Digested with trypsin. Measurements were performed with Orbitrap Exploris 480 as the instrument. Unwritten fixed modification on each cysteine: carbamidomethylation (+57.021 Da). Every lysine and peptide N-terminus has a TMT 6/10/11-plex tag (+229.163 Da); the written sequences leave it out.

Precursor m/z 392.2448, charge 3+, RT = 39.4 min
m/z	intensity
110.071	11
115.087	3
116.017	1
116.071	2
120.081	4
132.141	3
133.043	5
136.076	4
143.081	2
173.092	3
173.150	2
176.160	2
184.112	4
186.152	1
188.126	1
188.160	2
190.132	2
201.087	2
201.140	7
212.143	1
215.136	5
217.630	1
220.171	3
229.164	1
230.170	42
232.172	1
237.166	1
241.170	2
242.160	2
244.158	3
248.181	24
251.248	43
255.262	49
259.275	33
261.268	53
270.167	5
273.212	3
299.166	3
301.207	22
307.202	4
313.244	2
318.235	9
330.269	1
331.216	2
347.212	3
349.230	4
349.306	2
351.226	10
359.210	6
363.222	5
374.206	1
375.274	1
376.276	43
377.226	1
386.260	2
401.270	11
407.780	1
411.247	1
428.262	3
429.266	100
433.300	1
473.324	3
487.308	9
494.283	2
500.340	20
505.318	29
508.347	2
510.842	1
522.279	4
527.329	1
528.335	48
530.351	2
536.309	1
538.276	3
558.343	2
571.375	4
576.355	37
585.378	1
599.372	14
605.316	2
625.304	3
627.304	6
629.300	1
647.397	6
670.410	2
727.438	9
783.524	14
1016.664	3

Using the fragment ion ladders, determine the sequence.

The precursor is at m/z 392.2448, its charge is 3+, and its neutral mass is 1173.713 Da.

y series, read from the C-terminus, starting from water plus a proton (19.018):
y1 376.276: +357.258 = K(+229.16)
y2 505.318: +129.042 = E
y3 576.355: +71.037 = A
y4 647.397: +71.042 = A
Spacing between the final y ion and MH+: 527.32 = a gap, not read here

Beginning at a proton (1.007), read the b ions from the N-terminus:
b1 301.207: +300.200 = A with the terminal +229.16
b2 429.266: +128.059 = Q
b3 528.335: +99.069 = V
b4 599.372: +71.037 = A
b5 670.410: +71.038 = A
From the last b ion up to MH+ less water: 486.30 = possibly E + K(+229.16)

This spectrum was matched to AQVAAEK, which has a computed mass of 1173.712 Da.

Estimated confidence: confident, 99%
Fragment annotation: y1 at 376.28; y2 at 505.32; y3 at 576.36; y4 at 647.40; b1 at 301.21; b2 at 429.27; b3 at 528.34; b4 at 599.37; b5 at 670.41; y2-H2O at 487.31; y2-H2O 2+ at 244.16; y3-H2O at 558.34; a1 at 273.21; a2 at 401.27; a3 at 500.34; a4 at 571.38; internal AA-CO at 115.09; internal AA at 143.08; internal AE-CO at 173.09; internal AE at 201.09; cleaved tag at 230.17